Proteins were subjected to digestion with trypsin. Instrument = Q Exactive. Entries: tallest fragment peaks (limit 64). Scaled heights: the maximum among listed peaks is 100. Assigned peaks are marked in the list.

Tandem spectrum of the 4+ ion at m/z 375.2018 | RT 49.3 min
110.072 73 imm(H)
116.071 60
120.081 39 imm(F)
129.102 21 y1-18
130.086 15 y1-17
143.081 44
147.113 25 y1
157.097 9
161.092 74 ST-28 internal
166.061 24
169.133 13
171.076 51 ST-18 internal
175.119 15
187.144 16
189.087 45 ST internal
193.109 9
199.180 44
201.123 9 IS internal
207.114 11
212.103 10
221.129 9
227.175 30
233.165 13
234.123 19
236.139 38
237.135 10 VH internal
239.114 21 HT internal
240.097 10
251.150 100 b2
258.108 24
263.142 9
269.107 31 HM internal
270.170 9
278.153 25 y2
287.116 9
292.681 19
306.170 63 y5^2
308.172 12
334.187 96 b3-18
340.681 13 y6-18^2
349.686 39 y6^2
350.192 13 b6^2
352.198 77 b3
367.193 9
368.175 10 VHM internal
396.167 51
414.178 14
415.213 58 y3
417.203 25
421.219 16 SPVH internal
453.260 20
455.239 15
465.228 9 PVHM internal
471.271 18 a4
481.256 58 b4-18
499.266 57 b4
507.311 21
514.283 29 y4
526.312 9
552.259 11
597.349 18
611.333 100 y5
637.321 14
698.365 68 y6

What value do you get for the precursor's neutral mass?
Using (m/z − 1.00728) × 4, the mass is 1496.778 Da.

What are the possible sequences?
IHTFISTSPVHMK
Conf.: 0.99

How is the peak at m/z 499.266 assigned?
The ion b4 gives the peak at m/z 499.266; it corresponds to the first 4 residues (IHTF), charge 1+.